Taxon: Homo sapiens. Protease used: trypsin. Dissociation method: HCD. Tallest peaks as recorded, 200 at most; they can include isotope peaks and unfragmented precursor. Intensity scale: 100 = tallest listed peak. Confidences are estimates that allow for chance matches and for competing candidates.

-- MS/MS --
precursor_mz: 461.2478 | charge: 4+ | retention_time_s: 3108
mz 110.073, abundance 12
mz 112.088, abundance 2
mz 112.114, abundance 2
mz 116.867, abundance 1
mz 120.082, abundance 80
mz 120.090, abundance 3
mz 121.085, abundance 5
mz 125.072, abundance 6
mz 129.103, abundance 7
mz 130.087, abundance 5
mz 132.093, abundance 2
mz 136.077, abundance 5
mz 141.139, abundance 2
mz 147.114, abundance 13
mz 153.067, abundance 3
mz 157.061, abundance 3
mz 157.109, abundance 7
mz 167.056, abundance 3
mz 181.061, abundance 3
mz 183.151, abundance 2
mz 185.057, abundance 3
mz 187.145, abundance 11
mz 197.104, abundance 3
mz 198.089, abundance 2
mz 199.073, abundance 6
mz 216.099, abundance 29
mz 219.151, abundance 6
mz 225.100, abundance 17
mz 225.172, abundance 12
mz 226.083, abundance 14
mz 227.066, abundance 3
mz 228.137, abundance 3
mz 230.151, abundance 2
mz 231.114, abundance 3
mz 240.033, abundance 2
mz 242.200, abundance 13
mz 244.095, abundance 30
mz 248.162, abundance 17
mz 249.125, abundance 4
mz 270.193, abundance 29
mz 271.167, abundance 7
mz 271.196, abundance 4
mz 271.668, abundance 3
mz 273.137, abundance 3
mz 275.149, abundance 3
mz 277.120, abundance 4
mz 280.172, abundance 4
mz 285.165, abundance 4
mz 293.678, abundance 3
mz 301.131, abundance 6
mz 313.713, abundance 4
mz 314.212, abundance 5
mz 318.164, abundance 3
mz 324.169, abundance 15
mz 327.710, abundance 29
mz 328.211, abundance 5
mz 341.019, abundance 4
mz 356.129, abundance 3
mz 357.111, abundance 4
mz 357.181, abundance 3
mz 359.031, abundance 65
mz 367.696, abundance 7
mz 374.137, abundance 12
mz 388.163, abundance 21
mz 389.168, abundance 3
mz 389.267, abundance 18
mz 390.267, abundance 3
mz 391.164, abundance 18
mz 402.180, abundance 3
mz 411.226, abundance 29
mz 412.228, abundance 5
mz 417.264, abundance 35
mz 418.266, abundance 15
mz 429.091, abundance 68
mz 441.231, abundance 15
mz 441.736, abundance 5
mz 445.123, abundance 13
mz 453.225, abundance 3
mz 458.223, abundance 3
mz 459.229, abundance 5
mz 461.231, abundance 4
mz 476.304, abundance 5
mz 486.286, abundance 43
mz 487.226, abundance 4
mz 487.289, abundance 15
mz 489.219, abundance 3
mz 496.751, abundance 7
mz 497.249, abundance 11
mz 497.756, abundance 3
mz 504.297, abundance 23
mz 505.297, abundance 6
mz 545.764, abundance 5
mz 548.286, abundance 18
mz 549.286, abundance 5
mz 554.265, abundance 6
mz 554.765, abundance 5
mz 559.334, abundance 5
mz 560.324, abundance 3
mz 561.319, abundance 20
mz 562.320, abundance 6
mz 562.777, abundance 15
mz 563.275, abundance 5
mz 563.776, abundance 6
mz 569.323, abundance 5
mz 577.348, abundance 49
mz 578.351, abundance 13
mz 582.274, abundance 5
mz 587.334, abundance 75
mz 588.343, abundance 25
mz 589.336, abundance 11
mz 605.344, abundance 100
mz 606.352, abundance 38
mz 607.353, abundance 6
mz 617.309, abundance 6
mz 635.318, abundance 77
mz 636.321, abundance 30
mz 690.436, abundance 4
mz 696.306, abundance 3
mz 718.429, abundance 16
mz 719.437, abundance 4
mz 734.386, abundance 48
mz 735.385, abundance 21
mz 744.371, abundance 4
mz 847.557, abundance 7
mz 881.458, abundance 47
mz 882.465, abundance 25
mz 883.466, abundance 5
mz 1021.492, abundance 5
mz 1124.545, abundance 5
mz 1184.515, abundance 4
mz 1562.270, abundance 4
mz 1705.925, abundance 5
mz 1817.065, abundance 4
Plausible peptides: {"RIFSTLNEFVSHYTK": 0.99}
Formula: C85H128N22O24 | Calculated mass: 1840.9472 Da | Mass error: +8.1 ppm | Backbone bonds with an ion: 12 of 14 | Protein: Tyrosine-protein kinase FRK (FRK, P42685) | Residues: 181-195 | Organism: Homo sapiens | Precursor neutral mass: 1840.962 Da | Residues the ladder does not order: R1-I2, N7-E8
Peak identities:
147.114 → y1
248.162 → y2
411.226 → y3
548.286 → y4
635.318 → y5
318.164 → y5++
734.386 → y6
367.696 → y6++
881.458 → y7
441.231 → y7++
1124.545 → y9
562.777 → y9++
357.181 → y12++++
270.193 → b2
417.264 → b3
504.297 → b4
605.344 → b5
718.429 → b6
129.103 → y1-H2O
130.087 → y1-NH3
230.151 → y2-H2O
617.309 → y5-H2O
496.751 → y8-H2O++
554.265 → y9-NH3++
486.286 → b4-H2O
587.334 → b5-H2O
242.200 → a2
389.267 → a3
476.304 → a4
577.348 → a5
690.436 → a6
197.104 → int. SH-CO
216.099 → int. NE-CO
225.100 → int. SH
226.083 → int. NE-H2O
228.137 → int. LN
244.095 → int. NE
249.125 → int. EF-CO
273.137 → int. HY-CO
277.120 → int. EF
301.131 → int. HY
324.169 → int. VSH
388.163 → int. SHY
391.164 → int. NEF
402.180 → int. HYT
110.073 → Imm-H
112.088 → Imm-R-NH3
120.082 → Imm-F
136.077 → Imm-Y
121.085 → Imm-F isotope
271.196 → b2 isotope
389.168 → int. SHY isotope
390.267 → a3 isotope
412.228 → y3 isotope
418.266 → b3 isotope
441.736 → y7++ isotope
487.289 → b4-H2O isotope
505.297 → b4 isotope
549.286 → y4 isotope
554.765 → y9-NH3++ isotope
563.275 → y9++ isotope
563.776 → y9++ 2nd isotope
578.351 → a5 isotope
606.352 → b5 isotope
607.353 → b5 2nd isotope
636.321 → y5 isotope
719.437 → b6 isotope
735.385 → y6 isotope
882.465 → y7 isotope
883.466 → y7 2nd isotope